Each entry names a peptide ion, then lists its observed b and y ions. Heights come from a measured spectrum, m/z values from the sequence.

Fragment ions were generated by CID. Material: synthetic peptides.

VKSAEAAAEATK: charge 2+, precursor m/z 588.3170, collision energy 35
228.171	6	b2
248.160	4	y2
315.203	2	b3
319.198	9	y3
386.240	3	b4
429.222	2	b9^2
448.240	4	y4
464.740	2	b10^2
474.735	2	y10^2
515.282	11	b5
519.277	8	y5
538.783	7	y11^2
657.357	5	b7
661.352	20	y7
728.394	5	b8
790.394	13	y8
857.436	12	b9
861.431	12	y9
928.473	8	b10
948.463	100	y10
1029.521	14	b11

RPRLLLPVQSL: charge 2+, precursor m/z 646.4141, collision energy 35
219.134	3	y2
254.161	19	b2
347.193	8	y3
375.261	8	b6^2
410.262	5	b3
423.787	12	b7^2
473.321	31	b8^2
523.346	36	b4
537.351	100	b9^2
543.314	39	y5
568.364	3	y10^2
580.867	64	b10^2
636.430	12	b5
656.398	5	y6
749.514	24	b6
945.636	12	b8
1038.667	29	y9
1073.694	3	b9
1135.720	24	y10
1160.726	2	b10

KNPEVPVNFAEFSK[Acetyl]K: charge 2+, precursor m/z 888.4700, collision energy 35
404.250	2	y3
439.740	5	b8^2
469.241	2	b4
551.319	16	y4
568.309	13	b5
604.819	2	y10^2
654.353	2	y11^2
680.361	2	y5
751.398	3	y6
764.430	1	b7
767.401	16	y13^2
815.417	4	b14^2
824.422	11	y14^2
898.467	2	y7
1012.510	5	y8
1025.542	2	b9
1096.579	1	b10
1111.578	2	y9
1208.631	100	y10
1225.621	4	b11
1307.699	11	y11
1372.690	2	b12
1436.742	2	y12
1459.722	2	b13
1533.795	32	y13
1629.827	2	b14
1647.838	3	y14

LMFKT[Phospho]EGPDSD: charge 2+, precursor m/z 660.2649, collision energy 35
221.077	12	y2
245.132	43	b2
336.104	3	y3
392.200	10	b3
433.157	20	y4
444.190	4	b7^2
490.178	34	y5
520.295	7	b4
538.203	18	y9^2
550.230	16	b9^2
593.746	31	b10^2
603.723	50	y10^2
619.221	8	y6
800.235	3	y7
830.352	17	b6
887.373	26	b7
928.330	35	y8
1075.398	100	y9
1099.453	10	b9
1206.438	3	y10

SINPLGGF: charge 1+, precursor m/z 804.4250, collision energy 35
315.166	2	b3
393.213	2	y4
412.219	3	b4
490.266	100	y5
525.303	12	b5
582.325	20	b6
604.309	46	y6
639.346	21	b7

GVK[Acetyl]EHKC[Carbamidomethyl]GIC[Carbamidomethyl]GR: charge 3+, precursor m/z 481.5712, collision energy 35
157.097	3	b2
232.140	1	y2
327.203	8	b3
361.203	5	b6^2
392.171	11	y3
425.705	22	y7^2
441.219	5	b7^2
456.245	3	b4
469.729	15	b8^2
494.234	18	y8^2
505.255	2	y4
526.271	4	b9^2
558.755	13	y9^2
562.277	9	y5
593.304	7	b5
606.287	1	b10^2
634.797	2	b11^2
643.808	100	y10^2
721.399	2	b6
722.307	11	y6
850.402	1	y7

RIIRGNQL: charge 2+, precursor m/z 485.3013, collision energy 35
270.192	18	b2
350.709	5	y6^2
355.725	27	b6^2
383.277	32	b3
407.251	9	y7^2
419.754	100	b7^2
539.378	5	b4
587.326	5	y5
700.410	18	y6
813.494	27	y7

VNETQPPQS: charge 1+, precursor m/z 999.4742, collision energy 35
331.161	6	y3
343.161	1	b3
428.214	100	y4
556.273	4	y5
657.320	3	y6
669.320	5	b6
894.432	2	b8

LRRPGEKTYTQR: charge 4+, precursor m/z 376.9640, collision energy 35
175.119	4	y1
202.616	2	y3^2
213.650	7	b3^2
237.142	5	b6^3
284.148	3	y4^2
303.178	13	y2
313.523	7	b8^3
334.672	1	y5^2
355.209	8	b6^2
360.521	3	y9^3
367.877	44	b9^3
401.560	2	b10^3
404.225	31	y3
412.555	2	y10^3
419.256	100	b7^2
426.294	2	b3
444.246	4	b11^3
469.780	2	b8^2
540.278	8	y9^2
551.312	2	b9^2
567.289	11	y4
668.336	2	y5

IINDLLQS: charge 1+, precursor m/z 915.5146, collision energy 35
341.218	2	b3
456.245	32	b4
569.329	66	b5
682.413	91	b6
689.346	7	y6
802.430	2	y7
810.472	100	b7

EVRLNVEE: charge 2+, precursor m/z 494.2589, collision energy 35
148.060	33	y1
229.118	12	b2
249.655	2	b4^2
277.103	37	y2
356.211	6	b6^2
376.171	14	y3
380.203	2	y6^2
385.219	11	b3
420.732	46	b7^2
429.738	8	y7^2
603.298	9	y5
612.346	14	b5
711.415	77	b6
759.400	13	y6
840.457	100	b7
858.468	3	y7